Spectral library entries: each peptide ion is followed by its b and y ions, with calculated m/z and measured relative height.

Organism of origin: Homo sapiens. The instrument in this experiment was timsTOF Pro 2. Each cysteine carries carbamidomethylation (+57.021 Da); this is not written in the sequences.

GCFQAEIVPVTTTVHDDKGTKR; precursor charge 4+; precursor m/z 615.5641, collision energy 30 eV
365.128 66 b3
461.283 60 y4
478.749 53 y8(2+)
528.283 58 y9(2+)
564.224 29 b5
578.807 51 y10(2+)
589.378 72 y5
629.331 64 y11(2+)
679.855 100 y12(2+)
693.266 10 b6
704.405 74 y6
729.389 29 y13(2+)
777.915 83 y14(2+)
806.350 53 b7
819.432 39 y7
827.450 51 y15(2+)
883.992 10 y16(2+)
905.419 11 b8
956.491 68 y8
984.031 58 y18(2+)
1002.471 9 b9
1055.559 24 y9
1156.607 9 y10
1257.655 22 y11
1358.702 21 y12
1554.823 11 y14

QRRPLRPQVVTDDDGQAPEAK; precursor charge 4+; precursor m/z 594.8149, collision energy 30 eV
218.150 36 y2
404.257 64 b6(2+)
444.245 75 y4
452.783 16 b7(2+)
515.282 99 y5
516.812 87 b8(2+)
566.346 73 b9(2+)
643.341 77 y6
700.362 89 y7
723.918 71 b12(2+)
781.432 100 b13(2+)
867.456 69 b15(2+)
930.416 17 y9
931.485 32 b16(2+)
968.492 33 y18(2+)
1045.443 13 y10
1146.491 31 y11

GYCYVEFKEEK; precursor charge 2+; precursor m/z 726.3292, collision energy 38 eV
276.155 51 y2
381.123 71 b3
405.198 35 y3
533.293 100 y4
544.186 52 b4
643.254 22 b5
680.361 48 y5
772.297 20 b6
809.404 55 y6
908.472 59 y7
1047.460 51 b8
1071.536 39 y8
1176.503 12 b9
1231.566 24 y9
1305.546 44 b10

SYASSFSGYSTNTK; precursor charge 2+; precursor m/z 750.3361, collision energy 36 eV
322.140 38 b3
409.172 64 b4
496.204 31 b5
550.283 14 y5
713.346 100 y6
857.400 62 y8
1091.500 42 y10
1178.532 74 y11
1249.570 35 y12

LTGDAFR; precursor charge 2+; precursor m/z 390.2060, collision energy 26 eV
322.187 7 y2
393.224 100 y3
508.251 34 y4
565.273 100 y5
666.321 79 y6

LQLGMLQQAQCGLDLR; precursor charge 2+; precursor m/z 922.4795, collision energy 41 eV
242.150 59 b2
288.203 100 y2
355.234 34 b3
403.230 28 y3
412.255 52 b4
516.314 74 y4
543.296 76 b5
573.336 69 y5
656.380 52 b6
733.366 35 y6
784.439 35 b7
861.425 41 y7
912.497 11 b8
932.462 78 y8
983.534 34 b9
1060.520 43 y9
1111.593 22 b10
1188.579 78 y10
1271.624 28 b11
1301.663 41 y11
1432.703 10 y12
1441.729 40 b13
1489.725 19 y13
1602.809 37 y14

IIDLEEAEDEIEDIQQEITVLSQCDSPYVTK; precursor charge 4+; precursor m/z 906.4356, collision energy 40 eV
342.202 39 b3
347.229 39 y3
455.286 39 b4
485.221 49 y8(2+)
584.329 38 b5
592.766 85 y10(2+)
607.345 85 y5
649.308 64 y11(2+)
694.377 34 y6
698.842 100 y12(2+)
713.372 100 b6
784.409 61 b7
809.404 79 y7
913.451 98 b8
969.435 34 y8
1028.478 34 b9
1097.493 72 y9
1157.521 39 b10
1184.525 41 y10
1270.605 44 b11
1297.609 16 y11
1396.678 38 y12
1399.647 20 b12
1497.725 85 y13

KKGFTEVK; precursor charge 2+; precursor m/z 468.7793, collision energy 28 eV
246.181 7 y2
314.219 17 b3
375.224 38 y3
476.271 39 y4
562.335 35 b5
623.340 38 y5
680.361 100 y6
691.377 8 b6
790.446 17 b7
808.456 83 y7